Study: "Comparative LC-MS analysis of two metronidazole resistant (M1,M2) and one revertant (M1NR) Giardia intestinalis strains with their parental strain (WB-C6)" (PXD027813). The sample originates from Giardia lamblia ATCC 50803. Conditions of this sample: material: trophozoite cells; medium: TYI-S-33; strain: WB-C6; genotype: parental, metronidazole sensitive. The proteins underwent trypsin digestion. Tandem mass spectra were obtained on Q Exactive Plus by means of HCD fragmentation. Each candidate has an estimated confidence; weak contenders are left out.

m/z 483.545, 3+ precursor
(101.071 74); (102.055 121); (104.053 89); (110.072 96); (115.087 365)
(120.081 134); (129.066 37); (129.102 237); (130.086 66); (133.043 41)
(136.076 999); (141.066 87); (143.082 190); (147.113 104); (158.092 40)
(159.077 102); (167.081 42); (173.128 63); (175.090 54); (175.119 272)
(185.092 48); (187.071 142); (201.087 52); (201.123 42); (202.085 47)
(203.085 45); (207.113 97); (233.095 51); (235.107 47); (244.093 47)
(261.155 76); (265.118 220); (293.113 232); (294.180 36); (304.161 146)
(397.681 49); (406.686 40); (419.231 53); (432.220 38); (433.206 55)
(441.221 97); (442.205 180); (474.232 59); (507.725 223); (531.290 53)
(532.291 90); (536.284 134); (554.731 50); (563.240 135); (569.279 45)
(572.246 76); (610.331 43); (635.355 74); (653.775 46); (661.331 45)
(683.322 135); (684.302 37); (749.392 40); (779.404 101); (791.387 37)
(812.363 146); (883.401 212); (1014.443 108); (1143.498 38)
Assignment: AAYEMAENQHER (99%)
Molecular formula: C59H89N19O22S | Calculated mass: 1447.6150 Da | Explained intensity: 67% | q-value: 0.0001 | Precursor neutral mass: 1447.613 Da | Order not shown by the fragments: none
Peak annotations:
imm(Q)	101.071
imm(E)	102.055
imm(M)	104.053
imm(H)	110.072
a2	115.087
imm(Y)	136.076
b2	143.082
y1-NH3	158.092
MA-CO internal	175.090
y1	175.119
AE internal	201.087
MA internal	203.085
AY-CO internal	207.113
AY internal	235.107
EN internal	244.093
YE-CO internal	265.118
YE internal	293.113
y2	304.161
y6-H2O++	397.681
y6++	406.686
y3	441.221
y7++	442.205
y8++	507.725
y9-H2O++	563.240
y4	569.279
y9++	572.246
y10++	653.775
y5	683.322
y6	812.363
y7	883.401
y8	1014.443